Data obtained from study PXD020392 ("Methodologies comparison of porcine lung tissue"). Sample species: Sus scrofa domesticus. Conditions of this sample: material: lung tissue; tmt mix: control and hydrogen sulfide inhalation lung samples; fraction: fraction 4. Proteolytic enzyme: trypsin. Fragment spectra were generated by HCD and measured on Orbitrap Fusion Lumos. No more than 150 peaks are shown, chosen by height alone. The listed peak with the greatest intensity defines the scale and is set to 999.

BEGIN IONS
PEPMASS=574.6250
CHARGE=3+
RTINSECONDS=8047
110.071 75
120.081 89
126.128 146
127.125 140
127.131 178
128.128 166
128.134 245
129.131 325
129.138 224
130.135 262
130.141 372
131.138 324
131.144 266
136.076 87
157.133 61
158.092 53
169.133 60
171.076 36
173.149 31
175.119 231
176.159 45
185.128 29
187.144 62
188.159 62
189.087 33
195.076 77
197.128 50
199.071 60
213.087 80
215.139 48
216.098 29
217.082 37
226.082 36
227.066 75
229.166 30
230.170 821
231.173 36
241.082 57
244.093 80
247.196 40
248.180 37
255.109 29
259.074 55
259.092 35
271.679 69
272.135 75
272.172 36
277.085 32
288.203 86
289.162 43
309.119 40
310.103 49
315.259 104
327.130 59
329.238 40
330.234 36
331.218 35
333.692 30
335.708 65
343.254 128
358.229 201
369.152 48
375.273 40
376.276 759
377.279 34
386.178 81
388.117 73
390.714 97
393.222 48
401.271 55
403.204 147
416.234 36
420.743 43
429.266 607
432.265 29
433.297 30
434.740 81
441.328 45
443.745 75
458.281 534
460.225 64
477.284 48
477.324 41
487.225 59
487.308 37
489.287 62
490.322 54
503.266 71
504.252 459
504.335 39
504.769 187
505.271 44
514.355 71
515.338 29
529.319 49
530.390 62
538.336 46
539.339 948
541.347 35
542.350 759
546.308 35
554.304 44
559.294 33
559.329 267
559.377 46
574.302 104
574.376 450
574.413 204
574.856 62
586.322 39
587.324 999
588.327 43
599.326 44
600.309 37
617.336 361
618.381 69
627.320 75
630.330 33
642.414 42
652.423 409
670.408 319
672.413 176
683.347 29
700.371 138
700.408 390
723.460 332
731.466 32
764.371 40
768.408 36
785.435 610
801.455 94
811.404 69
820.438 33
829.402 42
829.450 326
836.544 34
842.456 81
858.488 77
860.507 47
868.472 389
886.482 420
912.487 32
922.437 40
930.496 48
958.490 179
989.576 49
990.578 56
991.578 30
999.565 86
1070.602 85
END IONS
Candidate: (tmt)-IDELEEM(ox)LTNNR, 99%
Mods: a TMT 6/10/11-plex tag on the N-terminus and oxidation on M7; Calculated mass: 1720.8505 Da; Precursor error: +1.6 ppm; Explained intensity: 42%; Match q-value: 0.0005; Neutral mass: 1720.853 Da; Order not shown by the fragments: none
Interpreted peaks:
| m/z | ion |
|---|---|
| 587.324 | b3 |
| 230.170 | whole tag |
| 458.281 | b2 |
| 504.252 | y4 |
| 700.408 | b4 |
| 130.141 | reporter |
| 617.336 | y5 |
| 829.450 | b5 |
| 129.131 | reporter |
| 131.138 | reporter |
| 559.329 | a3 |
| 131.144 | reporter |
| 130.135 | reporter |
| 128.134 | reporter |
| 175.119 | y1 |
| 129.138 | reporter |
| 958.490 | b6 |
| 127.131 | reporter |
| 672.413 | a4 |
| 128.128 | reporter |
| 403.204 | y3 |
| 126.128 | reporter |
| 127.125 | reporter |
| 700.371 | y6-CH4SO |
| 343.254 | b1 |
| 315.259 | a1 |
| 801.455 | a5 |
| 386.178 | y3-NH3 |
| 272.135 | y2-NH3 |
| 487.225 | y4-NH3 |
| 158.092 | y1-NH3 |
| 930.496 | a6 |
| 599.326 | y5-H2O |
| 289.162 | y2 |
| 588.327 | b3 iso1 |
| 764.371 | y6 |
| 600.309 | y5-NH3 |
| 231.173 | whole tag iso1 |
Probable co-eluting peptide: (tmt)-QALQDTLALYK(tmt)/3 at m/z 574.68, with y1 376.276, b2 429.266, y2 539.339, b3 542.350, y3 652.423, b4 670.408, y4 723.460, b5 785.435, y5 836.544, b6 886.482, b7 999.565, b8 1070.602